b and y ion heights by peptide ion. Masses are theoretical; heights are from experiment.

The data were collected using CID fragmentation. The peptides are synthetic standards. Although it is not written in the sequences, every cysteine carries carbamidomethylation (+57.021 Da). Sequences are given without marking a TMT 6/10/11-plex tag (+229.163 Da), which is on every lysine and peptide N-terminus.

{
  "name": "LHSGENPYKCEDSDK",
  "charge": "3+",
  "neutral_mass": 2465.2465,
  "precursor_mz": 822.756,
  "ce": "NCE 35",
  "masses": [312.687, 343.254, 376.276, 377.208, 411.706, 434.230, 480.313, 482.756, 491.303, 567.345, 578.335, 624.367, 670.350, 693.362, 742.917, 751.882, 753.409, 800.408, 857.430, 867.452, 887.453, 921.951, 944.967, 950.462, 964.505, 982.435, 988.483, 993.978, 1045.996, 1062.507, 1127.568, 1339.693, 1599.809],
  "heights": [1, 13, 40, 6, 1, 2, 10, 1, 3, 5, 50, 2, 7, 11, 16, 3, 15, 32, 21, 21, 16, 3, 100, 23, 3, 15, 2, 40, 86, 53, 5, 4, 2],
  "ion": ["b4²⁺", "b1", "y1", "b5²⁺", "y5²⁺", "b6²⁺", "b2", "b7²⁺", "y2", "b3", "y3", "b4", "y7²⁺", "y4", "b9²⁺", "y8²⁺", "b5", "y9²⁺", "y10²⁺", "b6", "b11²⁺", "y11²⁺", "b12²⁺", "y12²⁺", "b7", "y6", "b13²⁺", "y13²⁺", "b14²⁺", "y14²⁺", "b8", "y7", "y9"]
}

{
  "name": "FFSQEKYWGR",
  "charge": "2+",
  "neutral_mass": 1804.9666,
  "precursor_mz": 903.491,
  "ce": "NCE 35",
  "masses": [377.239, 418.220, 469.774, 524.307, 534.295, 581.283, 598.325, 611.339, 613.353, 641.841, 694.884, 715.375, 739.398, 787.924, 816.435, 868.440, 938.541, 1067.583, 1195.642, 1225.698, 1282.674, 1388.761, 1429.743, 1574.841, 1631.862],
  "heights": [35, 6, 11, 28, 4, 17, 2, 11, 12, 17, 19, 100, 16, 22, 55, 88, 80, 21, 11, 17, 44, 6, 94, 14, 31],
  "ion": ["b1", "y3", "y5²⁺", "b2", "y6²⁺", "y4", "y7²⁺", "b3", "b6²⁺", "y8²⁺", "b7²⁺", "y9²⁺", "b4", "b8²⁺", "b9²⁺", "b5", "y5", "y6", "y7", "b6", "y8", "b7", "y9", "b8", "b9"]
}

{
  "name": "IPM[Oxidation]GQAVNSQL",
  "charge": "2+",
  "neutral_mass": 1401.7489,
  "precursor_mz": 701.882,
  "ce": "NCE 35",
  "masses": [260.160, 343.254, 347.193, 461.235, 560.304, 587.342, 631.341, 644.364, 759.400, 772.422, 816.421, 843.460, 942.528, 1056.571, 1060.509, 1143.603],
  "heights": [4, 85, 6, 20, 8, 21, 12, 8, 1, 20, 8, 20, 70, 19, 100, 11],
  "ion": ["y2", "b1", "y3", "y4", "y5", "b3", "y6", "b4", "y7", "b5", "y8", "b6", "b7", "b8", "y10", "b9"]
}

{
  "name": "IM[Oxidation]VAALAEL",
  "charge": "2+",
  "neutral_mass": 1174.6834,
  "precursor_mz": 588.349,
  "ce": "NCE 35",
  "masses": [261.145, 332.182, 343.254, 445.266, 490.290, 516.303, 660.395, 731.432, 833.444, 844.516, 915.553, 1044.596],
  "heights": [26, 26, 13, 26, 17, 22, 13, 43, 17, 100, 83, 9],
  "ion": ["y2", "y3", "b1", "y4", "b2", "y5", "b4", "b5", "y8", "b6", "b7", "b8"]
}

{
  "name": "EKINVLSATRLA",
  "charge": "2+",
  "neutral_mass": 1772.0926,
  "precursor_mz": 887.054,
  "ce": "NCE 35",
  "masses": [359.213, 472.780, 578.379, 618.357, 621.895, 657.413, 707.951, 716.471, 731.441, 785.988, 829.555, 830.509, 842.530, 943.598, 944.552, 1042.666, 1057.636, 1155.750, 1242.782, 1313.819, 1414.894],
  "heights": [15, 8, 23, 15, 23, 23, 85, 23, 23, 92, 100, 62, 46, 15, 15, 15, 15, 23, 8, 8, 15],
  "ion": ["b1", "y9²⁺", "b6²⁺", "y6", "b7²⁺", "b8²⁺", "y11²⁺", "b2", "y7", "b10²⁺", "b3", "y8", "b11²⁺", "b4", "y9", "b5", "y10", "b6", "b7", "b8", "y11"]
}